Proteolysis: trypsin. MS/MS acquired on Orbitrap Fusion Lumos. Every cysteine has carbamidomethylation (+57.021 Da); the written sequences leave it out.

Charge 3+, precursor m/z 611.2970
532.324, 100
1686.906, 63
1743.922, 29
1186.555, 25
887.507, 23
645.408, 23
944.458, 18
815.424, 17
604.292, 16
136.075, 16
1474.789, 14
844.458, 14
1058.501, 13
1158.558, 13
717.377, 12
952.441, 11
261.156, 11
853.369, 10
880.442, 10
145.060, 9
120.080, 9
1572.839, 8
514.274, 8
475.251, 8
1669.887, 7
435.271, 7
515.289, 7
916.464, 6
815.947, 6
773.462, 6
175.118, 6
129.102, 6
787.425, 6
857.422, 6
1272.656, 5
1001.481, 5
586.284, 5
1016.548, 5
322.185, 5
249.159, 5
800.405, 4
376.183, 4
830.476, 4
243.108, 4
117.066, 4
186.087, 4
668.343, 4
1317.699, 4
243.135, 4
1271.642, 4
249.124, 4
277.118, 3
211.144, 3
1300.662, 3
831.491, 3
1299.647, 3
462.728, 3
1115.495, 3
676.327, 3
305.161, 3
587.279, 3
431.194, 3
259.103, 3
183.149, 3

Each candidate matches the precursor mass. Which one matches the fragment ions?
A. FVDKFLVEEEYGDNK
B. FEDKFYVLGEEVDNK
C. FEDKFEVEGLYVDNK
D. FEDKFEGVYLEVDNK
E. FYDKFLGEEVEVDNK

D. How many b and y ions match? 2 for A, 5 for B, 4 for C, 10 for D and 4 for E.

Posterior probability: 99%
Annotated peaks: 604.292 -> y5, 136.075 -> imm Y, 717.377 -> y6, 952.441 -> b8, 261.156 -> y2, 853.369 -> b7, 880.442 -> y7, 120.080 -> imm F, 475.251 -> y4, 129.102 -> y1-H2O, 586.284 -> y5-H2O, 376.183 -> y3, 249.124 -> a2, 277.118 -> b2, 1115.495 -> b9
Probable co-eluting peptide: SGGGVRPGFEGGQLPLFR/3 at m/z 610.99, with 145.060 -> b2, 175.118 -> y1, 259.103 -> b4, 322.185 -> y2, 435.271 -> y3, 514.274 -> b6, 532.324 -> y4, 645.408 -> y5, 668.343 -> b8, 773.462 -> y6, 887.507 -> y8, 944.458 -> b10, 1001.481 -> b11, 1016.548 -> y9, 1058.501 -> b12, 1186.555 -> b13, 1299.647 -> b14, 1317.699 -> y12, 1686.906 -> y16, 1743.922 -> y17